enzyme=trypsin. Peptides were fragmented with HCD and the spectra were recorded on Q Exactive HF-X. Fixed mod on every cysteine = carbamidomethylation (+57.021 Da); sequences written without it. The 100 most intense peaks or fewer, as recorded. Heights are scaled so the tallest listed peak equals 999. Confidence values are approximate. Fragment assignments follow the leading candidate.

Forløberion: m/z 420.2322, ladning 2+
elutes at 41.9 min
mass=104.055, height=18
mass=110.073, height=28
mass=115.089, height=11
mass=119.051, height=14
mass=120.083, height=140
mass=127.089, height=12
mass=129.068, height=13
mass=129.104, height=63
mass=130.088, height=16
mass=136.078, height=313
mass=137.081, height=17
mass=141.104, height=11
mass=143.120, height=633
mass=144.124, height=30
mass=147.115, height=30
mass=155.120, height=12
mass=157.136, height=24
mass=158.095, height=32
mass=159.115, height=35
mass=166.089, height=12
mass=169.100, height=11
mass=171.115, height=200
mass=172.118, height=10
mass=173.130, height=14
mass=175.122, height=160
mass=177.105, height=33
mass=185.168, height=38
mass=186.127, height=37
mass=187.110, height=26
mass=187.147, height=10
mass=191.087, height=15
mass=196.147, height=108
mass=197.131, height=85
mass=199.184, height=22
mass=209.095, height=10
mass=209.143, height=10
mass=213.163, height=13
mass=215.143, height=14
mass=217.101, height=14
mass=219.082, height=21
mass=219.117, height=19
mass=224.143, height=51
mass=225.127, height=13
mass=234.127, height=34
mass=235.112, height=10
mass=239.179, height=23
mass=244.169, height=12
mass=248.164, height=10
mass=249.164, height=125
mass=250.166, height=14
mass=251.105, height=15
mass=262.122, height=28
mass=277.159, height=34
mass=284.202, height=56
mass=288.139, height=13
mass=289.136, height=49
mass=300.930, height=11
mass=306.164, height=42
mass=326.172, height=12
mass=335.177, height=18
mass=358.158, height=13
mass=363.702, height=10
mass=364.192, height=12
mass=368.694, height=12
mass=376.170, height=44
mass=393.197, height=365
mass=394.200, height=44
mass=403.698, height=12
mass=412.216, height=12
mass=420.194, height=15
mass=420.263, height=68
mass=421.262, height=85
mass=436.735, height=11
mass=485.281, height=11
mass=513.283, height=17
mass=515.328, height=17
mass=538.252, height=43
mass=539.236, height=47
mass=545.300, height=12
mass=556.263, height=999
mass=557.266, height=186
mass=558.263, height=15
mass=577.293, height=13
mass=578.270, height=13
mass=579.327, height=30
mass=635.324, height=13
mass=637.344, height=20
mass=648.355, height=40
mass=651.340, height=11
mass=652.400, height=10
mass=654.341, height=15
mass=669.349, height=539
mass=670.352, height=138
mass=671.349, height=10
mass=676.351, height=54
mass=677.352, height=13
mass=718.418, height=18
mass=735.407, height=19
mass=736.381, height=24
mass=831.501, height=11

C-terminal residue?
Arginine (R).

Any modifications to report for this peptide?
No reportable modification.

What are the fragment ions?
- y1 +R, 175.122
- y2 +M, 306.164
- y3 +S, 393.197
- y4 +Y, 556.263
- y5 +I, 669.349
- y5^2, 335.177
- b2 +GL, 171.115
- b3 +I, 284.202
- y1-17, 158.095
- y2-17, 289.136
- y3-17, 376.170
- y4-18, 538.252
- y4-17, 539.236
- y5-18, 651.340
- y5-18^2, 326.172
- a2, 143.120
- int SM-28, 191.087
- int SM, 219.082
- int IY-28, 249.164
- int YS, 251.105
- int IY, 277.159
- int IYS, 364.192
- immonium M, 104.055
- immonium Y, 136.078
- immonium Y+i, 137.081
- a2+i, 144.124
- b2+i, 172.118
- int IY-28+i, 250.166
- y3+i, 394.200
- y4+i, 557.266
- y5+i, 670.352
- y5+2i, 671.349

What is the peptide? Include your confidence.
GLIYSMR - 0.95

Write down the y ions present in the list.
y1, y2, y3, y4 and y5.